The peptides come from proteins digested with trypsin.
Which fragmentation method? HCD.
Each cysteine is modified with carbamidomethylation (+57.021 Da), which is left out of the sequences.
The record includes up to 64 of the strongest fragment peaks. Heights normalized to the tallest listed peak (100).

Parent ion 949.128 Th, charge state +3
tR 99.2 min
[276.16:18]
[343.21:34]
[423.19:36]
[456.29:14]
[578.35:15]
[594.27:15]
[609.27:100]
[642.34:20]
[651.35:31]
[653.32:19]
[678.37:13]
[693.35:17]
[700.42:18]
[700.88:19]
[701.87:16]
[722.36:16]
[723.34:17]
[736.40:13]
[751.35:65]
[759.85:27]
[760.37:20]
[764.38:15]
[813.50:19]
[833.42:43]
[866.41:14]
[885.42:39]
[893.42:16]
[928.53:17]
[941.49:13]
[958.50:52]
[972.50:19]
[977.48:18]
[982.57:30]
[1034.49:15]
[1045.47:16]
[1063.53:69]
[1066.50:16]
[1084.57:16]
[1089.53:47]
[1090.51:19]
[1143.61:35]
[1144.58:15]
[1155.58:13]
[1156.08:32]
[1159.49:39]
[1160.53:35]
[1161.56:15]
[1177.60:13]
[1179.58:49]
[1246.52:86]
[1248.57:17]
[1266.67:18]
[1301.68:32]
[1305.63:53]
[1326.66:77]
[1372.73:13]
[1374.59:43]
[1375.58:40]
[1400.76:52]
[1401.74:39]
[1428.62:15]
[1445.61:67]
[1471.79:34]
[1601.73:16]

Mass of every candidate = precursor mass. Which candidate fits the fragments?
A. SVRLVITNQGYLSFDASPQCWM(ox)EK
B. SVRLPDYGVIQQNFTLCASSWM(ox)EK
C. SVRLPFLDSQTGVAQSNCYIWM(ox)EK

C, sequence SVRLPFLDSQTGVAQSNCYIWM(ox)EK. How many b and y ions match? 5 for A, 6 for B and 23 for C.

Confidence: 0.99
Ions assigned:
mz,ion
276.16,y2
343.21,b3
423.19,y3
456.29,b4
609.27,y4
642.34,b12-18^2
651.35,b12^2
700.42,b6
700.88,b13^2
722.36,y5
736.40,b14^2
813.50,b7
885.42,y6
928.53,b8
1045.47,y7
1143.61,b10
1159.49,y8
1246.52,y9
1301.68,b12
1374.59,y10
1400.76,b13
1445.61,y11
1471.79,b14
1601.73,y13